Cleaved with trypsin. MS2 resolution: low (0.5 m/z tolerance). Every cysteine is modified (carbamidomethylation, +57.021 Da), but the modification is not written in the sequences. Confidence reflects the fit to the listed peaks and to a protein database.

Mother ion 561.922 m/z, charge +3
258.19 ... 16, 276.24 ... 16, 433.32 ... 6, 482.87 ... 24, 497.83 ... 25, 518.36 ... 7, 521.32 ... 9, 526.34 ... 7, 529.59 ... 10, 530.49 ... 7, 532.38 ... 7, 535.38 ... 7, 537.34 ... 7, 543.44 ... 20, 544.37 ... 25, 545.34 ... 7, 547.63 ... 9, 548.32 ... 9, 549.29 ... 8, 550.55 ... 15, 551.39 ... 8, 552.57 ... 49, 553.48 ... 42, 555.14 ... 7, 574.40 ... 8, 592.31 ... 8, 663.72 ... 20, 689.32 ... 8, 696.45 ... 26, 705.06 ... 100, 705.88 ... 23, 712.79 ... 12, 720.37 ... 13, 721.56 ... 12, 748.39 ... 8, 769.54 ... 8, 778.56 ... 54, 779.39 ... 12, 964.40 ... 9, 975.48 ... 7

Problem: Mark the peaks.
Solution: y2 276.24, y8 964.40, y8^2 482.87, y11^2 663.72, y13^2 778.56, b5 592.31, b6 720.37, b9^2 532.38, b12^2 705.06, y2-H2O 258.19, b13^2 or y13-H2O^2 769.54

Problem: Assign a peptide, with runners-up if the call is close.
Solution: KNDAYKPMDTEDEK
Confidence: near certain
Other contenders: none close